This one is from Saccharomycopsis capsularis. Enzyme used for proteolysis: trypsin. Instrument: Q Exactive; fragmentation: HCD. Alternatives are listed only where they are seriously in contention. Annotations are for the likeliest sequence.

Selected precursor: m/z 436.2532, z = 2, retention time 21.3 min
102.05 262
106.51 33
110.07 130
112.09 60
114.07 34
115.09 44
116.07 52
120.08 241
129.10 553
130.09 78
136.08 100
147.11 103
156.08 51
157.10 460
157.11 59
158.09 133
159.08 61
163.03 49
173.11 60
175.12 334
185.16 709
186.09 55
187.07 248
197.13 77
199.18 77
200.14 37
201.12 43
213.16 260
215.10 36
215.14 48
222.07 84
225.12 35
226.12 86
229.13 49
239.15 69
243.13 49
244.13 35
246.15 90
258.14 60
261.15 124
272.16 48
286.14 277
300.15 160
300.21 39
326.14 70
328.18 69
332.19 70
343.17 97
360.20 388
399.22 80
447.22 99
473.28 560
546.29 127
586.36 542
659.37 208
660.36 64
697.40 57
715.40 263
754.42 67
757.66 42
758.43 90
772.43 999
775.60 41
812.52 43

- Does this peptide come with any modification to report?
  No, there is none to report.

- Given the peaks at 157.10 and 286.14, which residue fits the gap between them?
  Observed difference: 129.04. Matching residue: glutamate (E). Residue mass: 129.04.

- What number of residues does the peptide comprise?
  Its length is 8 residues.

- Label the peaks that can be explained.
  102.05 imm. E
112.09 imm. R-NH3
129.10 a2
157.10 b2
157.11 y1-H2O
158.09 y1-NH3
159.08 int. GE-CO
175.12 y1
186.09 int. NA
187.07 int. GE
215.14 int. EL-CO
225.12 int. EL-H2O
229.13 y2-NH3
243.13 int. EL
246.15 y2
258.14 a3
286.14 b3
300.15 int. GEL
343.17 y3-NH3
360.20 y3
399.22 b4
473.28 y4
586.36 y5
697.40 y6-H2O
715.40 y6
754.42 y7-H2O
772.43 y7

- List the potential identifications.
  {"VGELINAR": 0.99}

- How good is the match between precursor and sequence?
  Since the calculated m/z is 436.2534, the error works out to -0.5 ppm.

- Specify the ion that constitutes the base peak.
  Peak m/z 772.43 -> y7: the last 7 residues (GELINAR), charge 1+.

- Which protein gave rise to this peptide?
  Translation initiation factor RLI1 (DASC09_002860, A0AAV5QDY8, Saccharomycopsis crataegensis), residues 189 to 196.